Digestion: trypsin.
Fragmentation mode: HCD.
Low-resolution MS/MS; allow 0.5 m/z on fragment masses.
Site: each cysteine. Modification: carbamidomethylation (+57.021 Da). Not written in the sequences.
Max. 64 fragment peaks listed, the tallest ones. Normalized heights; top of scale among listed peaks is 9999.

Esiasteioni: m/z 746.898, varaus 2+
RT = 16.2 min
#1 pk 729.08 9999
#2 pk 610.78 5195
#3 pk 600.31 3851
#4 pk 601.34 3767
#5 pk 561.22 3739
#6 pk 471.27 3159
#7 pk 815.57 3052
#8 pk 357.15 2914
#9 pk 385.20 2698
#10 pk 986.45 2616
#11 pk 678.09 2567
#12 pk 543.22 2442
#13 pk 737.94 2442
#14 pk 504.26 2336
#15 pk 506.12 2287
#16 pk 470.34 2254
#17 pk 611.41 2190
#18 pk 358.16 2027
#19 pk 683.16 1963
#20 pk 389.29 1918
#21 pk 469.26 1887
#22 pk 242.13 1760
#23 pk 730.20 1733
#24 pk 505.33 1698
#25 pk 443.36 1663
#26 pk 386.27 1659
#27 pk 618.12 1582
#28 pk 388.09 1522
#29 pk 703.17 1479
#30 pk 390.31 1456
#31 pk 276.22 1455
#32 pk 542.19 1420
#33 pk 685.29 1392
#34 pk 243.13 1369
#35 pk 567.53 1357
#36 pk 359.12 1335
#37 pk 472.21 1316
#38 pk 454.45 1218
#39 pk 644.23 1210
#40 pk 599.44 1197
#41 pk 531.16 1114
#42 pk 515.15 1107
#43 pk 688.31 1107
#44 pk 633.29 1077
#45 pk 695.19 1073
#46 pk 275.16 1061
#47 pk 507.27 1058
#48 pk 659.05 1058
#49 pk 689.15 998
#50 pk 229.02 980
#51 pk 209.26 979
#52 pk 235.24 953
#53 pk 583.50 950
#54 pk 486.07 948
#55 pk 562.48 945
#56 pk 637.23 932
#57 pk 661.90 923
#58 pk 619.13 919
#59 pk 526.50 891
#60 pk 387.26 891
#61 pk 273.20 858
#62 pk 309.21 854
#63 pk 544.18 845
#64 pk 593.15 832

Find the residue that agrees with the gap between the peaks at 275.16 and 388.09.
The residue mass of leucine or isoleucine (L/I) is 113.08, which matches the gap of 112.93.

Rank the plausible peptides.
SGQPHGNPGTATLKK, 0.99

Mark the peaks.
ion	m/z
b3	273.20
y2	275.16
y3	388.09
y4-H2O	471.27
y4-H2O isotope	472.21
y5-NH3	543.22
y5-NH3 isotope	544.18
y11++	562.48
y12++	610.78
b7	678.09
precursor-H2O++	737.94
y8	815.57
y10	986.45

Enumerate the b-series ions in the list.
b3 and b7.

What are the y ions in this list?
y2, y3, y8, y10, y11 and y12.

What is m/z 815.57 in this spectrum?
m/z 815.57, ion y8, the last 8 residues (PGTATLKK), charge 1+.

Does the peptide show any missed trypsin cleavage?
The missed-cleavage count is 1, with no cut after K14.